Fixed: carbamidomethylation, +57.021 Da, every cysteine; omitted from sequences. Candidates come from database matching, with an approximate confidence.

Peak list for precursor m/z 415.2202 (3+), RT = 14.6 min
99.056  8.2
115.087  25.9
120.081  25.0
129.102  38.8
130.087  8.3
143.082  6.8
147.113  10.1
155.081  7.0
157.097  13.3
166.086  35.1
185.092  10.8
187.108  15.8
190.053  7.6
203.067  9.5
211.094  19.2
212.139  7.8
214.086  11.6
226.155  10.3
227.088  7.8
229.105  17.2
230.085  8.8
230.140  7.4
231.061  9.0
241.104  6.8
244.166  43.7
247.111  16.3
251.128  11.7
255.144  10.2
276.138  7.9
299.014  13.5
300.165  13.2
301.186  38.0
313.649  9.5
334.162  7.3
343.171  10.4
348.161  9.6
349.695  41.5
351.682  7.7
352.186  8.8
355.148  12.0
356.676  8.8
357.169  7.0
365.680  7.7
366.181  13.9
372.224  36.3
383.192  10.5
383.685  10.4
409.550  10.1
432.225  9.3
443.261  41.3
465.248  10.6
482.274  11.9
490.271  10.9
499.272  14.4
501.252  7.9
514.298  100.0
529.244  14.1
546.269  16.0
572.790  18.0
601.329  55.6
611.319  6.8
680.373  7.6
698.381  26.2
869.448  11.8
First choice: VM(+15.99)KGNPSAAAGPK
Assignment confidence: 0.99
Modifications: oxidation on M2
Theoretical neutral mass: 1242.6391 Da
Bonds covered: 12 of 12
From protein: Neuronal migration protein doublecortin (Dcx, O88809)
Organism: Mus musculus
Peak labels:
99.056  8.2 [none]
115.087  25.9 [internal AA-CO]
120.081  25.0 [none]
129.102  38.8 [y_1-H2O+]
130.087  8.3 [y_1-NH3+]
143.082  6.8 [internal AA]
147.113  10.1 [y_1+]
155.081  7.0 [internal GP]
157.097  13.3 [internal PS-CO]
166.086  35.1 [none]
185.092  10.8 [internal PS]
187.108  15.8 [none]
190.053  7.6 [none]
203.067  9.5 [none]
211.094  19.2 [none]
212.139  7.8 [none]
214.086  11.6 [none]
226.155  10.3 [y_2-H2O+]
227.088  7.8 [none]
229.105  17.2 [none]
230.085  8.8 [none]
230.140  7.4 [none]
231.061  9.0 [none]
241.104  6.8 [none]
244.166  43.7 [y_2+]
247.111  16.3 [b_2+]
251.128  11.7 [none]
255.144  10.2 [none]
276.138  7.9 [internal M(+15.99)K]
299.014  13.5 [none]
300.165  13.2 [internal KGN]
301.186  38.0 [y_3+]
313.649  9.5 [b_6-NH3++]
334.162  7.3 [none]
343.171  10.4 [none]
348.161  9.6 [none]
349.695  41.5 [y_8++]
351.682  7.7 [none]
352.186  8.8 [none]
355.148  12.0 [none]
356.676  8.8 [b_7-H2O++]
357.169  7.0 [b_7-NH3++]
365.680  7.7 [b_7++]
366.181  13.9 [none]
372.224  36.3 [y_4+]
383.192  10.5 [none]
383.685  10.4 [none]
409.550  10.1 [none]
432.225  9.3 [b_4+]
443.261  41.3 [y_5+]
465.248  10.6 [none]
482.274  11.9 [b_5-CH4SO+]
490.271  10.9 [y_11-H2O++]
499.272  14.4 [y_11++]
501.252  7.9 [none]
514.298  100.0 [y_6+]
529.244  14.1 [b_5-NH3+]
546.269  16.0 [b_5+]
572.790  18.0 [y_12++]
601.329  55.6 [y_7+]
611.319  6.8 [none]
680.373  7.6 [y_8-H2O+]
698.381  26.2 [y_8+]
869.448  11.8 [y_10+]

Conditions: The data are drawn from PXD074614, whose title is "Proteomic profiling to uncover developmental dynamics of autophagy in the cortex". Species of origin: Mus musculus. The study examines how the autophagy-associated proteome of cortical synapses changes during postnatal mouse brain development. Crude synaptosomes from wild-type mouse cortex at postnatal days 5, 10 and 20 (three to four pooled biological replicates each, technical triplicates) were profiled by label-free proteomics, alongside a separate transcriptomic analysis. enzyme=trypsin. Instrument = Q Exactive.